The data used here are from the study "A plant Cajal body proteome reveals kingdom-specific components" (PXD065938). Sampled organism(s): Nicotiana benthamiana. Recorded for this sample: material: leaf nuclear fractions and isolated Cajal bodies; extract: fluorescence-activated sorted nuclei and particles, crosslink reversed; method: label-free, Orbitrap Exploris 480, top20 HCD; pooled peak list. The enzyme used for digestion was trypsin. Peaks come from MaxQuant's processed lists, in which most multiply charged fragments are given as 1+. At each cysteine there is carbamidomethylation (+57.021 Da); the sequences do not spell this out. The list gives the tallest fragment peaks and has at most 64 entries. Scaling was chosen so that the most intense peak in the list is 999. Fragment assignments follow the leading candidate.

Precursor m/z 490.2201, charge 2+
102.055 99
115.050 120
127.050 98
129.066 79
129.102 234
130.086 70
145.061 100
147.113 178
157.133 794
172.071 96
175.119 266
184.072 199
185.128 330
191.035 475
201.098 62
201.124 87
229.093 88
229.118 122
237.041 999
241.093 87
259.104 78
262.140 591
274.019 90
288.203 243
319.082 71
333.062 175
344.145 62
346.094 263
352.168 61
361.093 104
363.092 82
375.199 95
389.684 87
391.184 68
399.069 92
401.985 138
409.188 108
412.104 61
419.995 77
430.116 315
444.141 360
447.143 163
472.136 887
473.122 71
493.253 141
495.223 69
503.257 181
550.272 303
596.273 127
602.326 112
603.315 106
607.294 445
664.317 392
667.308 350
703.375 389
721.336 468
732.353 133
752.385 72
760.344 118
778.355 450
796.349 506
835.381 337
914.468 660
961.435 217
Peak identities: 175.119 (y1 +R); 493.253 (y5); 550.272 (y6 +G); 607.294 (y7 +G); 664.317 (y8 +G); 721.336 (y9 +G); 778.355 (y10 +G); 389.684 (y10++); 835.381 (y11 +G); 145.061 (b2 +GS); 259.104 (b4 +GG); 127.050 (b2-H2O); 184.072 (b3-H2O); 241.093 (b4-H2O); 172.071 (int(GGG)); 229.093 (int(GGGG))
Best hit: GSGGGGGGFGGGR (99%)
Chemical formula: C38H58N16O15 | Precursor error: -1.1 ppm | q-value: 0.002 | Measured neutral mass: 978.426 Da | Order taken from the database: G1-S2, F9-G12